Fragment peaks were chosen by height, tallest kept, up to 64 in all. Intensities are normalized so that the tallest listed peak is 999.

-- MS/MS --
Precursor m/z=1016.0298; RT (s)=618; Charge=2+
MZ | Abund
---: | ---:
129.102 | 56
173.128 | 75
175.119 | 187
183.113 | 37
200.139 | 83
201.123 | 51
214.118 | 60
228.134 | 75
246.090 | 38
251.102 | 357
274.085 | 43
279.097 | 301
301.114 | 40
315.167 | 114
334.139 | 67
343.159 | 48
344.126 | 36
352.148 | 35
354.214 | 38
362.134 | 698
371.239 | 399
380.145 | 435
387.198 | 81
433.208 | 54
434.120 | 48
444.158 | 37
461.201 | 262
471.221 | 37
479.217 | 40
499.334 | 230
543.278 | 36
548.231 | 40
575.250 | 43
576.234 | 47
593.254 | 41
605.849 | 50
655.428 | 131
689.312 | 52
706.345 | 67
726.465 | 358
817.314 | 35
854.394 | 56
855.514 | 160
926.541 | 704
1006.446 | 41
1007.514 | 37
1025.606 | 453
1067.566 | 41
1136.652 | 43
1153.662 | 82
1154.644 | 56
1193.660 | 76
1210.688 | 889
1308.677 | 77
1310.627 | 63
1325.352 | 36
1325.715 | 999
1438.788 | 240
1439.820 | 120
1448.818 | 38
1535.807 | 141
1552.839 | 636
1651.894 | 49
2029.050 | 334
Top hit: DYTVNLDGQVAEAGVKPVR (confident)
Elemental formula: C88H143N25O30
Theoretical neutral mass: 2030.0433 Da
Precursor error: +0.9 ppm
Share of listed intensity explained: 87%
Cleavages seen: 15 of 18
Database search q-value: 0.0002
Measured neutral mass: 2030.045 Da
Explained peaks: 175.12: y1 | 371.24: y3 | 499.33: y4 | 655.43: y6 | 726.47: y7 | 855.51: y8 | 926.54: y9 | 1025.61: y10 | 1153.66: y11 | 1210.69: y12 | 605.85: y12 2+ | 1325.72: y13 | 1438.79: y14 | 1552.84: y15 | 1651.89: y16 | 279.10: b2 | 380.15: b3 | 479.22: b4 | 593.25: b5 | 706.35: b6 | 1006.45: b9 | 354.21: y3-NH3 | 1136.65: y11-NH3 | 1193.66: y12-NH3 | 1308.68: y13-NH3 | 1535.81: y15-NH3 | 362.13: b3-H2O | 461.20: b4-H2O | 575.25: b5-H2O | 576.23: b5-NH3 | 689.31: b6-NH3 | 251.10: a2 | 352.15: a3 | 1007.51: precursor-NH3 2+ | 173.13: internal TV-CO | 183.11: internal TV-H2O | 200.14: internal NL-CO | 201.12: internal TV | 214.12: internal VN | 228.13: internal NL | 301.11: internal DGQ | 315.17: internal TVN | 343.16: internal NLD

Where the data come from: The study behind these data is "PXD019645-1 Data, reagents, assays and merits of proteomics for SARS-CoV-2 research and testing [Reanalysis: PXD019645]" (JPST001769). The digestion used trypsin. Tandem mass spectra were obtained on Orbitrap Fusion Lumos.